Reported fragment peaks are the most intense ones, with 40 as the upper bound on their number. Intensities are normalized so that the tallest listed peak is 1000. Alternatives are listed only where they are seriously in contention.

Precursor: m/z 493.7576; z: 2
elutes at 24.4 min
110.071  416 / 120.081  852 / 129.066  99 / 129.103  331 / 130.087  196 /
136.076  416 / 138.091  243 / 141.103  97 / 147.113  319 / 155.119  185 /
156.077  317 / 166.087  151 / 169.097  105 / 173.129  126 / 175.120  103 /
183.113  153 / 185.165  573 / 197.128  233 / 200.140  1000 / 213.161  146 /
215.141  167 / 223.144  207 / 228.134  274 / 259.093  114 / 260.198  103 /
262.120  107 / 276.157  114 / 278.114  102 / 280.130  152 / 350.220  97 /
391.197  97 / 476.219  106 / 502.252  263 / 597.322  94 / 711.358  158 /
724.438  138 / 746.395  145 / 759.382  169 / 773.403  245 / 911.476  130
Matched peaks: none made
Peptide: no peptide assigned
Measured neutral mass: 985.501 Da

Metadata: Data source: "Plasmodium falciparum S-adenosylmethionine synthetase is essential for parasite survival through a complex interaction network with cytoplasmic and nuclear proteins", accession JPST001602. Sample details: organism: Plasmodium falciparum; strain: NF54; extract: streptavidin pull-down of biotinylated proteins; method: nanoLC-MS/MS Orbitrap Exploris 480 DDA positive mode. Cleaved with trypsin. The spectra were recorded with HCD fragmentation.